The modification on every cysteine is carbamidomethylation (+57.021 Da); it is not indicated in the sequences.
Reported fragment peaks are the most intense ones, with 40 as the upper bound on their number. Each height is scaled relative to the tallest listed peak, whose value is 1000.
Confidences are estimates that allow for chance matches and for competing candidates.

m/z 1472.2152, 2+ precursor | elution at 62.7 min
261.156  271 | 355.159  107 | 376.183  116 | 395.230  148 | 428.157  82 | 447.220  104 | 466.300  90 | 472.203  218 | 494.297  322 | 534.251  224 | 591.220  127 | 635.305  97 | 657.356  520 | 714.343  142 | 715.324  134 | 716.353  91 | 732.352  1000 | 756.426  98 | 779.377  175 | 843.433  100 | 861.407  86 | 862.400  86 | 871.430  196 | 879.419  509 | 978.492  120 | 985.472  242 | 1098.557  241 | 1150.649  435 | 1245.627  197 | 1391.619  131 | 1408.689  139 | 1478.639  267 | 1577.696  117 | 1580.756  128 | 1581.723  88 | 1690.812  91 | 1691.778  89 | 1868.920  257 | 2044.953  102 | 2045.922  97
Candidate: ALVEGTYHNLFYGDGTQVVFPTSADNK - very high
PTMs: none
Elemental formula: C133H195N33O43
Monoisotopic mass: 2942.4087 Da
Mass error: +2.4 ppm
Intensity explained: 56%
Backbone bonds with an ion: 13 of 26
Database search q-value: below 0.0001
Protein's organism: Leishmania mexicana
Residues whose order the peaks leave open: A1-H8, G13-V18, N26-K27
Labelled peaks: 261.156 (y2); 376.183 (y3); 447.220 (y4); 534.251 (y5); 635.305 (y6); 732.352 (y7); 879.419 (y8); 978.492 (y9); 871.430 (b8); 985.472 (b9); 1098.557 (b10); 1245.627 (b11); 1408.689 (b12); 714.343 (y7-H2O); 715.324 (y7-NH3); 861.407 (y8-H2O); 862.400 (y8-NH3); 395.230 (b4-H2O); 843.433 (a8); 472.203 (int. PTSAD)

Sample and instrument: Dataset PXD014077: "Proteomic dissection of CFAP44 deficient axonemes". Sample from Leishmania mexicana MHOM/GT/2001/U1103. Experimental condition: strain: MHOM/GT/2001/U1103 Cas9 T7; material: flagellar skeletons (axonemes) of promastigotes; genotype: parental (Cas9 T7); extract: detergent- and salt-insoluble flagellar skeleton fraction. Digested with trypsin. MS instrument: Q Exactive | fragmentation: HCD.